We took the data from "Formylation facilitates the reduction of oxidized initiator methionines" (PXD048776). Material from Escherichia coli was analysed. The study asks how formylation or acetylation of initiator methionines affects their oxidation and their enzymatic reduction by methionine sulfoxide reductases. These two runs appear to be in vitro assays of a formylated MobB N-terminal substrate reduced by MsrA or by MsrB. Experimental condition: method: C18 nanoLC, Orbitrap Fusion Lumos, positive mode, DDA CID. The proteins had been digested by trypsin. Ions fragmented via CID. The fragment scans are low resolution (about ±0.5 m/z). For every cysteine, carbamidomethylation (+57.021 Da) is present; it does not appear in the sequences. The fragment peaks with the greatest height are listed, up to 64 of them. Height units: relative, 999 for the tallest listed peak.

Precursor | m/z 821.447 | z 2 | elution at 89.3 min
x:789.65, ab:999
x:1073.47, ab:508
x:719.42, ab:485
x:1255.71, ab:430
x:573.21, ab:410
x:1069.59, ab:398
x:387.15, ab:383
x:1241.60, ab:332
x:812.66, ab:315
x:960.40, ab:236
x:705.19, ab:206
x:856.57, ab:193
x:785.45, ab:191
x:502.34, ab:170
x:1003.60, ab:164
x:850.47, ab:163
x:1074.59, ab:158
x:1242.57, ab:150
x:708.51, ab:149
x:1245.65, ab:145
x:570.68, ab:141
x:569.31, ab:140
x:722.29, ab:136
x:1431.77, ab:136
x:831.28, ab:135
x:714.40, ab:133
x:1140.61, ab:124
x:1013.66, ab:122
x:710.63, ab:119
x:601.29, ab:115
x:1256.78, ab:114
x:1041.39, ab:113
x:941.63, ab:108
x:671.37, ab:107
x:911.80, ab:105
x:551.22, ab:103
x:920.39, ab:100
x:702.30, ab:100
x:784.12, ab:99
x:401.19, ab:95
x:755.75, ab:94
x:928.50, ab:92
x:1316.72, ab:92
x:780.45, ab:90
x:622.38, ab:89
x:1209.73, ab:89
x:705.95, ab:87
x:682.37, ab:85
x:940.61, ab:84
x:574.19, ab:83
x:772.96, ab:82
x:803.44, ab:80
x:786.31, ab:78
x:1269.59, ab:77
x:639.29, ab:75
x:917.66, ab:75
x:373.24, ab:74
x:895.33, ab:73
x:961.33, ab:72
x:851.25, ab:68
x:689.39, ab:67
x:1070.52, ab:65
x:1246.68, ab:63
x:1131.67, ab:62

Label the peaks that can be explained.
y(3) (373.24) | y(4) (502.34) | y(5) (601.29) | y(6) (714.40) | y(7) (785.45) | y(8) (856.57) | y(9) (1003.60) | y(10) (1131.67) | y(11) (1245.65) | y(12) (1316.72) | y(13) (1431.77) | y(14)^2+ (772.96) | b(6) (639.29) | b(7) (786.31) | b(9) (928.50) | b(10) (1041.39) | b(11) (1140.61) | b(12) (1269.59) | b(6)-17 (622.38) | a(12) (1241.60) | p-18^2+ (812.66) | y(11) iso1 (1246.68)

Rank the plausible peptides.
PLDANQM(ox)AALVELLK (confidence 99%)